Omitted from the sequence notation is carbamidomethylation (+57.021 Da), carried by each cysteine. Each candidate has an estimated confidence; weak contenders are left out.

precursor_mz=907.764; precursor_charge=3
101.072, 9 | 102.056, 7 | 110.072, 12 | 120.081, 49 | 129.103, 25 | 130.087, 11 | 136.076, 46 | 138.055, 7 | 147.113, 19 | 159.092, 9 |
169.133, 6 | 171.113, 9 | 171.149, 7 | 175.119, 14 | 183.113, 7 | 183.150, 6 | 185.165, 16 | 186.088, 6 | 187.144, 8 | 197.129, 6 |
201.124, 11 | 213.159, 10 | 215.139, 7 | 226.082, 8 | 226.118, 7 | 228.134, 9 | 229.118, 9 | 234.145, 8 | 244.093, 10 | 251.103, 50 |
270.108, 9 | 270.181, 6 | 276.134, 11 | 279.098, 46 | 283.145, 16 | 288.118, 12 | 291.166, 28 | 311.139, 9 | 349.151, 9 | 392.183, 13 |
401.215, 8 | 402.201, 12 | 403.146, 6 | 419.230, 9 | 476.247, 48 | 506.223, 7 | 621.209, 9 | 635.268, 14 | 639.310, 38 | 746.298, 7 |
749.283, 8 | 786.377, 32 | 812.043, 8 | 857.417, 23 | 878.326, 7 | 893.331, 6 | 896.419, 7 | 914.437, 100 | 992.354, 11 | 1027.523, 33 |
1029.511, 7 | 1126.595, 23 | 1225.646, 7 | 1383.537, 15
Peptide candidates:
1. DYLNEGAM[Oxidation]ADTADLVVLGAFYGQGSK	99%
Modifications: oxidation on M8 | Calculated mass: 2720.2640 Da | Share of listed intensity explained: 84% | Cleavages seen: 15 of 25 | Protein match: DNA ligase 3 (LIG3, P49916) | Residues: 679-704 | Taxon: Homo sapiens | Observed mass: 2720.270 Da | Order not fixed by the main ion series: D1-Y2, G6-D13, L14-V15, G22-Q23
Fragment annotation:
* 147.113 = y1
* 234.145 = y2
* 291.166 = y3
* 476.247 = y5
* 639.310 = y6
* 786.377 = y7
* 857.417 = y8
* 914.437 = y9
* 1027.523 = y10
* 1126.595 = y11
* 279.098 = b2
* 392.183 = b3
* 506.223 = b4
* 635.268 = b5
* 1383.537 = b13
* 129.103 = y1-H2O
* 130.087 = y1-NH3
* 401.215 = y4-H2O
* 402.201 = y4-NH3
* 896.419 = y9-H2O
* 746.298 = b7-NH3
* 893.331 = b8-NH3
* 251.103 = a2
* 171.113 = int LG
* 185.165 = int LV-CO
* 186.088 = int GQ
* 201.124 = int DL-CO
* 213.159 = int LV
* 226.082 = int NE-H2O
* 228.134 = int LN
* 229.118 = int DL
* 244.093 = int NE
* 270.108 = int ADT-H2O
* 270.181 = int VLG
* 276.134 = int GAF
* 283.145 = int FY-CO
* 288.118 = int ADT
* 311.139 = int FY
* 349.151 = int YGQ
* 403.146 = int DTAD
* 101.072 = imm. Q
* 102.056 = imm. E
* 120.081 = imm. F
* 136.076 = imm. Y

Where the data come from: Sample source (organism): Homo sapiens. The sample: material: peripheral blood mononuclear cells; treatment: untreated control; extract: nuclear proteins; method: Q Exactive LC-MS/MS. Digestion protease: trypsin. Acquired with HCD fragmentation.